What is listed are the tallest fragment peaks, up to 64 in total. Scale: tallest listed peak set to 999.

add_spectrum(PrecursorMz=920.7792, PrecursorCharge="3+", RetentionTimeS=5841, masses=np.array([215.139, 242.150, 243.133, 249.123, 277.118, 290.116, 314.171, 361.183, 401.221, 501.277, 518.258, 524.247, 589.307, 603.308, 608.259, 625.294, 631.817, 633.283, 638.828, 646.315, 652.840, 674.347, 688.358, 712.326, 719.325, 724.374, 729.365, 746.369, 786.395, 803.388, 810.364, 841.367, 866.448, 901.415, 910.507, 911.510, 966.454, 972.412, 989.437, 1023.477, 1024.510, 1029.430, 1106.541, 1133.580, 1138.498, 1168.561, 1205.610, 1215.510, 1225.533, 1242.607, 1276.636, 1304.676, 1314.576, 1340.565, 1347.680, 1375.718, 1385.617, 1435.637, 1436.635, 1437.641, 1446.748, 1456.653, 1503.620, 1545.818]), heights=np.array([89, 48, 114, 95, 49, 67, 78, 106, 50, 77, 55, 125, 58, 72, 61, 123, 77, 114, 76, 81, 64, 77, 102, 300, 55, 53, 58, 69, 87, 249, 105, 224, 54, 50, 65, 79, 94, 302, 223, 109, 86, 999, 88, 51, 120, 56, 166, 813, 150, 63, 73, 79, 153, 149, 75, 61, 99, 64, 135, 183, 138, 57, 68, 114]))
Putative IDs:
  IEATYGVDKEVVAAVWGMESTYGER (prob. 0.99)
Modified residues: none
Calculated monoisotopic mass: 2759.3112 Da
Mass error: +1.6 ppm
Share of listed intensity explained: 57%
Backbone bonds with an ion: 15 of 24
Species: Paracoccus denitrificans
Precursor neutral mass: 2759.316 Da
Order not shown by the fragments: I1-E2, T4-E10, G23-R25
Peaks accounted for:
* 361.183 = y3
* 524.247 = y4
* 625.294 = y5
* 712.326 = y6
* 841.367 = y7
* 972.412 = y8
* 1029.430 = y9
* 1215.510 = y10
* 608.259 = y10++
* 1314.576 = y11
* 1385.617 = y12
* 1456.653 = y13
* 243.133 = b2
* 314.171 = b3
* 1106.541 = b10
* 1205.610 = b11
* 603.308 = b11++
* 1304.676 = b12
* 652.840 = b12++
* 1375.718 = b13
* 688.358 = b13++
* 1446.748 = b14
* 1545.818 = b15
* 866.448 = b16++
* 215.139 = a2
* 242.150 = int. VAA

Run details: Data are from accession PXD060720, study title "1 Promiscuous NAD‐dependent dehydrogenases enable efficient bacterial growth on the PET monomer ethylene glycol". The sample analysed here came from Paracoccus denitrificans SD1. Experimental condition: material: cells. The digestion used trypsin. Instrument: Orbitrap Exploris 480, HCD.